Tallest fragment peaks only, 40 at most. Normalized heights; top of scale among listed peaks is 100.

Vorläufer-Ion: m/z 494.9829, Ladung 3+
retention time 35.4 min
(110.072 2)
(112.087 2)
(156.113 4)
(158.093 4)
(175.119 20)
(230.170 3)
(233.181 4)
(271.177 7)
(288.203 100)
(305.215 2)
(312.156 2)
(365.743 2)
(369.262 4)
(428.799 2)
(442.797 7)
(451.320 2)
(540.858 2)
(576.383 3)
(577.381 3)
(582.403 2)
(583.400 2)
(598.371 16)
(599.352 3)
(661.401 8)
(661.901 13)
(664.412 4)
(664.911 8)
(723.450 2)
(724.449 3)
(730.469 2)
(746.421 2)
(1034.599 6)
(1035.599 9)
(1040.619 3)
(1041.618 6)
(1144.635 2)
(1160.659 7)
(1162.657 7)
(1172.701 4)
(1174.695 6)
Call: (+304.21)-K(+304.21)FPVDLR [0.98]
PTMs: a TMTpro tag on the N-terminus and a TMTpro tag on K1
Elemental formula: C57[13C]14H117N13[15N]4O16
Calculated mass: 1481.9215 Da
Precursor mass error: +3.6 ppm
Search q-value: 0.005
Species: Homo sapiens
Measured neutral mass: 1481.927 Da
Order not shown by the fragments: P3-V4
Fragment assignments: 175.119: y1, 288.203: y2, 599.352: y5, 746.421: y6, 369.262: b1^2+, 442.797: b2^2+, 540.858: b4^2+, 598.371: b5^2+, 158.093: y1-17, 271.177: y2-17, 312.156: int. PVD, 112.087: imm(R-17), 305.215: cleaved tag

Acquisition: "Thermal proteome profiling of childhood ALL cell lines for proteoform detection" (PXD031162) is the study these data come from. This sample is of Homo sapiens origin. Experimental condition: material: cells; health: childhood B cell precursor acute lymphoblastic leukemia; extract: soluble protein after heat treatment; fraction: 56. Proteolytic enzyme: trypsin. The mass spectrometer used was Q Exactive HF, with HCD as the fragmentation method.